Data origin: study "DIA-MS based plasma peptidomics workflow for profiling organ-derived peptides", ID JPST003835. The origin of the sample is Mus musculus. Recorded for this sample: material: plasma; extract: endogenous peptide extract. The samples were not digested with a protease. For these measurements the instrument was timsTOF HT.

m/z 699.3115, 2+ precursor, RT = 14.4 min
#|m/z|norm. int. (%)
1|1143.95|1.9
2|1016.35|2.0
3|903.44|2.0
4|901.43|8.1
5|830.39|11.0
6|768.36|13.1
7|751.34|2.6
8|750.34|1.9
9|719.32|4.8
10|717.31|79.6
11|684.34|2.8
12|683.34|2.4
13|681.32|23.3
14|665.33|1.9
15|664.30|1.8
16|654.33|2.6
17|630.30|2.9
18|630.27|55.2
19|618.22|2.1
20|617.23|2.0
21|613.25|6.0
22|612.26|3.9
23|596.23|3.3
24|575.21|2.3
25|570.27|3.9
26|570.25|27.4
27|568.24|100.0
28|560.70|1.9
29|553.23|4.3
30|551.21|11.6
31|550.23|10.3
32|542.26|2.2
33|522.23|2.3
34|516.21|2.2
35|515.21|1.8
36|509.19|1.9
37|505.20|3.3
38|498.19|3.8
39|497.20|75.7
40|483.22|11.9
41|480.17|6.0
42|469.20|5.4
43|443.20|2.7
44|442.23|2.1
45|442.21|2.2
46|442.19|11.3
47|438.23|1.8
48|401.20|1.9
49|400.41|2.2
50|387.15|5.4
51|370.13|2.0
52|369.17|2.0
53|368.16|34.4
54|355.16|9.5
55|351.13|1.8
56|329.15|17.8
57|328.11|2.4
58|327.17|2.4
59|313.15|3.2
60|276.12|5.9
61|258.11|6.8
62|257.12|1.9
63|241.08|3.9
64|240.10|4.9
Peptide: (pyro)-QQQEAISPQEQE 0.99
Mods: cyclisation to pyroglutamate on the N-terminus
Calculated monoisotopic mass: 1396.6107 Da
Precursor mass error: -1.6 ppm
Species: Mus musculus
Neutral mass: 1396.608 Da
Residues the ladder does not order: Q1-Q2, P8-E10, Q11-E12
Explained peaks: {"b5": 568.24, "y6": 717.31, "b4": 497.20, "y5": 630.27, "b3": 368.16, "b6": 681.32, "int(QEA)": 329.15, "b7": 768.36, "int(PQEQ)": 483.22, "b5-17": 551.21, "int(SPQE)": 442.19, "y7": 830.39, "b5-18": 550.23, "int(PQE)": 355.16, "y8": 901.43, "y2-18": 258.11, "y5-17": 613.25, "b4-17": 480.17, "y2": 276.12, "a4": 469.20, "y3-18": 387.15, "b2": 240.10, "y5-18": 612.26, "int(SPQ)": 313.15, "b7-17": 751.34, "int(QEAI)": 442.23, "b7-18": 750.34, "b3-17": 351.13, "y4-18": 515.21, "b6-17": 664.30}